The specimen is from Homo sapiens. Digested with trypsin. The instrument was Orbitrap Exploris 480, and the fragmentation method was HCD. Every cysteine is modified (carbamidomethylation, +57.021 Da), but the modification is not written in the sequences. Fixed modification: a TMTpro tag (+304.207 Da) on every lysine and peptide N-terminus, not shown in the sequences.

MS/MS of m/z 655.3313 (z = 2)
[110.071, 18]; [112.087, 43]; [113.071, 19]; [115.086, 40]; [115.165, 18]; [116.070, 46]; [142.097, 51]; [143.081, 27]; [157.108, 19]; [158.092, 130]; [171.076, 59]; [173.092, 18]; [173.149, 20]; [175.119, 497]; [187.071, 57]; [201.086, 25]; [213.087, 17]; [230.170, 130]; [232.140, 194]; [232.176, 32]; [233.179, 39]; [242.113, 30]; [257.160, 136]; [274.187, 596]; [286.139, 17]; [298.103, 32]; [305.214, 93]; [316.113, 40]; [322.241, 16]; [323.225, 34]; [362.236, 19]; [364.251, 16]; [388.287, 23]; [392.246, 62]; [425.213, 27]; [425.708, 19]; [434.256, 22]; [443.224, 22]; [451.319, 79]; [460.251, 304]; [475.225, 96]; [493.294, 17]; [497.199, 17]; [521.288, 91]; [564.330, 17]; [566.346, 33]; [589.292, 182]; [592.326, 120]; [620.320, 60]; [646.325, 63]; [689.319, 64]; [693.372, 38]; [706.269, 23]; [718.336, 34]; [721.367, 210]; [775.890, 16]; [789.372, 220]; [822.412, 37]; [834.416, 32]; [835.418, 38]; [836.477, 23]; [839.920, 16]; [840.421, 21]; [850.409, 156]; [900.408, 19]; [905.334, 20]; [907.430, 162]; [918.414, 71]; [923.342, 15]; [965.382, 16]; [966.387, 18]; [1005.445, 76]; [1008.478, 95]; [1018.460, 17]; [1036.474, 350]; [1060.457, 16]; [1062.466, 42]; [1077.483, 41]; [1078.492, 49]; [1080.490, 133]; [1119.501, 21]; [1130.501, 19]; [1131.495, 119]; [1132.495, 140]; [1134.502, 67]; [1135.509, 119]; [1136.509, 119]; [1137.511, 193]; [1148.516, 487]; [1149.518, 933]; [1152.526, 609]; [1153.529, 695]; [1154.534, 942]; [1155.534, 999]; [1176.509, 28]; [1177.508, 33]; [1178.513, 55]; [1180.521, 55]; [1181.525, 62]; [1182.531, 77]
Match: SEAEEGEVR
Certainty: 99%
Mods: only the fixed ones
Molecular formula: C47[13C]7H89N13[15N]2O22
Mass error: -0.1 ppm
Share of listed intensity explained: 34%
Cleavages seen: 8 of 8
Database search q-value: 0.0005
Protein's organism: Homo sapiens
Order not fixed by the main ion series: none
Matched peaks:
112.087 → imm. R-NH3
157.108 → y1-H2O
158.092 → y1-NH3
175.119 → y1
257.160 → y2-NH3
274.187 → y2
286.139 → int GEV
298.103 → int EEG-H2O
305.214 → whole tag
316.113 → int EEG
364.251 → a1
392.246 → b1
443.224 → y4-NH3
460.251 → y4
493.294 → a2
521.288 → b2
564.330 → a3
589.292 → y5
592.326 → b3
646.325 → precursor-H2O²⁺
693.372 → a4
718.336 → y6
721.367 → b4
789.372 → y7
822.412 → a5
850.409 → b5
900.408 → y8-H2O
907.430 → b6
918.414 → y8
1008.478 → a7
1018.460 → b7-H2O
1036.474 → b7